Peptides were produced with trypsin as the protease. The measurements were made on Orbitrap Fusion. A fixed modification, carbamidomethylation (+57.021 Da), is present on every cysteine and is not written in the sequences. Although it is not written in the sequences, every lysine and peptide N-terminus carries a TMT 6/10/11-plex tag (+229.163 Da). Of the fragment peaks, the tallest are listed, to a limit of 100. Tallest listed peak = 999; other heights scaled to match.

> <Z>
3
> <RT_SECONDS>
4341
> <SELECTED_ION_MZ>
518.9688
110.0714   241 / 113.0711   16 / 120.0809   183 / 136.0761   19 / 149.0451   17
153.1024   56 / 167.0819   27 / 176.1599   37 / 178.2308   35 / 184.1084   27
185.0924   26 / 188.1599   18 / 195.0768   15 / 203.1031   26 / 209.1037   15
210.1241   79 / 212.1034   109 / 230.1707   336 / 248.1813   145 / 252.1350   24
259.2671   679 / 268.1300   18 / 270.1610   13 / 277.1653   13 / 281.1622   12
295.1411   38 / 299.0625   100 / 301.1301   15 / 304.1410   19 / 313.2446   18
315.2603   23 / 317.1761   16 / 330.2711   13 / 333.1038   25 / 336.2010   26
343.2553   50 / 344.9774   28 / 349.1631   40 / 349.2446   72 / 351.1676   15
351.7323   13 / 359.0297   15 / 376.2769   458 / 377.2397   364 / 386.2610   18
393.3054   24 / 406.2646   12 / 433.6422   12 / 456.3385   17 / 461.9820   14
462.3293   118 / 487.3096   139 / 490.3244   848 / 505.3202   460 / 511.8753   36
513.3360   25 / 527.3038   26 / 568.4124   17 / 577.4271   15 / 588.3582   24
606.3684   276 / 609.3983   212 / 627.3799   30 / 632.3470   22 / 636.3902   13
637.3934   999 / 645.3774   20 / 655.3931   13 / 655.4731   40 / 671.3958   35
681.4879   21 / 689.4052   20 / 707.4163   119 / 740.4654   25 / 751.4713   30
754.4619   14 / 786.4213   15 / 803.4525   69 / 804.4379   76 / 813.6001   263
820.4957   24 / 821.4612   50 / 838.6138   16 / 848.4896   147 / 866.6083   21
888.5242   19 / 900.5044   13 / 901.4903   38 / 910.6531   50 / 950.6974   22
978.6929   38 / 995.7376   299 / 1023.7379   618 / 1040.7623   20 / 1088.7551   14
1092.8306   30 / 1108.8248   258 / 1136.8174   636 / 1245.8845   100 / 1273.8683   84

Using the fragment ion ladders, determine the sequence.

The precursor, m/z 518.9688 with charge state 3+, has neutral mass 1553.885 Da.

y ladder, starting at 19.018 for water plus a proton, read from the C-terminus:
y1 376.2769: +357.2591 = K(+229.16)
y2 505.3202: +129.0433 = E
y3 606.3684: +101.0482 = T
y4 707.4163: +101.0479 = T
y5 821.4612: +114.0449 = N
Difference between MH+ and the last y ion: 733.43 = residues left unassigned

Reading the b ions from the N-terminus, with a proton (1.007) as the start:
b1 377.2397: +376.2324 = F with the terminal +229.16
b2 490.3244: +113.0847 = L/I
b3 637.3934: +147.0690 = F
b5 848.4896: +211.0962 = perhaps N + P (order unknown)

Given the precursor mass, the b ion at 637.3934 and the y ion at 821.4612 break bonds that are 97.04 apart: P

This spectrum was matched to FLFPNTTEK, which has a computed mass of 1553.886 Da. The ladders do not distinguish L from I.

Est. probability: 0.99
Peaks accounted for:
376.2769  y1
505.3202  y2
606.3684  y3
707.4163  y4
821.4612  y5
377.2397  b1
490.3244  b2
637.3934  b3
848.4896  b5
487.3096  y2-H2O
588.3582  y3-H2O
689.4052  y4-H2O
803.4525  y5-H2O
804.4379  y5-NH3
900.5044  y6-H2O
901.4903  y6-NH3
349.2446  a1
462.3293  a2
609.3983  a3
820.4957  a5
184.1084  internal PN-CO
185.0924  internal TT-H2O
203.1031  internal TT
212.1034  internal PN
120.0809  immonium F
230.1707  whole tag